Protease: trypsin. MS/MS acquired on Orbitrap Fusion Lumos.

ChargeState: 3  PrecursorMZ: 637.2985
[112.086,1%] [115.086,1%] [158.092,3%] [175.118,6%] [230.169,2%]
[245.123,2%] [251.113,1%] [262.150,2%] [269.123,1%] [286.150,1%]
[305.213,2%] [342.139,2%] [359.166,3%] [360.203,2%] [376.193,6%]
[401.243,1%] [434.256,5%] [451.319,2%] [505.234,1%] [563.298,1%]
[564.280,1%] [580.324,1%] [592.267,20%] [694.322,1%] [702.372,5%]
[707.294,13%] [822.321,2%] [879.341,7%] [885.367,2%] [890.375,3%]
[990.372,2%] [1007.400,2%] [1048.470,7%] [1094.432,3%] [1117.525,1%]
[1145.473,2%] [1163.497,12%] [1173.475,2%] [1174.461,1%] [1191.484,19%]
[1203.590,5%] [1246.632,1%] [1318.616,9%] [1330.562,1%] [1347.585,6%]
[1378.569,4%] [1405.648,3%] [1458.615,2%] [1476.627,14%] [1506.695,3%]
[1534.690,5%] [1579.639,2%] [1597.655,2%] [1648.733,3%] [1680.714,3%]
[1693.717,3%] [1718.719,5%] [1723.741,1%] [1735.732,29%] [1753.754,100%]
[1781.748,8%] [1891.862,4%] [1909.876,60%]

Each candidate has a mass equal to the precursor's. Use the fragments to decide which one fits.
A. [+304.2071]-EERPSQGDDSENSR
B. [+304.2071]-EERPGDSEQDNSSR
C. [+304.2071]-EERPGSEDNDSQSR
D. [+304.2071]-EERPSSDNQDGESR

Result: A, [+304.2071]-EERPSQGDDSENSR. Match counts for b and y ions: 21 for A, 10 for B, 12 for C and 11 for D.

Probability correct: 0.99
Assigned peaks: 175.12 -> y1 | 262.15 -> y2 | 376.19 -> y3 | 505.23 -> y4 | 592.27 -> y5 | 707.29 -> y6 | 822.32 -> y7 | 879.34 -> y8 | 1007.40 -> y9 | 1094.43 -> y10 | 1191.48 -> y11 | 1347.59 -> y12 | 1476.63 -> y13 | 434.26 -> b1 | 563.30 -> b2 | 360.20 -> b3^2 | 1203.59 -> b8 | 1318.62 -> b9 | 1405.65 -> b10 | 1534.69 -> b11 | 1648.73 -> b12 | 158.09 -> y1-NH3 | 245.12 -> y2-NH3 | 359.17 -> y3-NH3 | 990.37 -> y9-NH3 | 1173.48 -> y11-H2O | 1174.46 -> y11-NH3 | 1330.56 -> y12-NH3 | 1458.62 -> y13-H2O | 702.37 -> b3-NH3 | 694.32 -> b10-H2O^2 | 1506.70 -> a11 | 1909.88 -> p | 112.09 -> imm R-NH3 | 305.21 -> whole tag